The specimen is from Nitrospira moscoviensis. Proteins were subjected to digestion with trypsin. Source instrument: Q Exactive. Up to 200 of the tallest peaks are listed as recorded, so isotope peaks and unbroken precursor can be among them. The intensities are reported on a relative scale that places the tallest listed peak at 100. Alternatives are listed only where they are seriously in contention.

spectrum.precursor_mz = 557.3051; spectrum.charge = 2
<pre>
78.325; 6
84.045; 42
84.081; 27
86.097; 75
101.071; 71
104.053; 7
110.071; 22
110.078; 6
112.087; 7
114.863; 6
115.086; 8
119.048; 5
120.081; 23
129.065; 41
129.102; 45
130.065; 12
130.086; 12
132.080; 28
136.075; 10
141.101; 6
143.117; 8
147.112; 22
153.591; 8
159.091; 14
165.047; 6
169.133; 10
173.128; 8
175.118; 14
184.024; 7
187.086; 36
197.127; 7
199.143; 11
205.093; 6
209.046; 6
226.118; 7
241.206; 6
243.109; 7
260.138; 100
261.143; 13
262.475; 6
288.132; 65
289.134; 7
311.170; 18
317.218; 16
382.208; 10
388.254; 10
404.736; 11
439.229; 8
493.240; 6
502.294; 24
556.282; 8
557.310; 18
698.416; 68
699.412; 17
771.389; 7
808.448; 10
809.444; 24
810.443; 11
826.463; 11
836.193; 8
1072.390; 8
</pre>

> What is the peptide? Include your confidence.
TWQPVNAGLK [0.99]

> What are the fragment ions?
| m/z | ion |
|---|---|
| 84.045 | Q-17 immonium |
| 84.081 | K-17 immonium |
| 86.097 | L/I immonium |
| 101.071 | Q immonium |
| 129.065 | int(AG) |
| 129.102 | y(1)-18 |
| 130.086 | y(1)-17 |
| 147.112 | y(1) |
| 159.091 | W immonium |
| 169.133 | int(PV-28) |
| 197.127 | int(PV) |
| 226.118 | int(QP) |
| 243.109 | int(NAG) |
| 260.138 | a(2) |
| 261.143 | a(2) iso1 |
| 288.132 | b(2) |
| 289.134 | b(2) iso1 |
| 311.170 | int(PVN) |
| 317.218 | y(3) |
| 382.208 | int(PVNA) |
| 388.254 | y(4) |
| 439.229 | int(QPVN) |
| 502.294 | y(5) |
| 698.416 | y(7) |
| 809.444 | y(8)-17 |
| 810.443 | y(8)-17 iso1 |
| 826.463 | y(8) |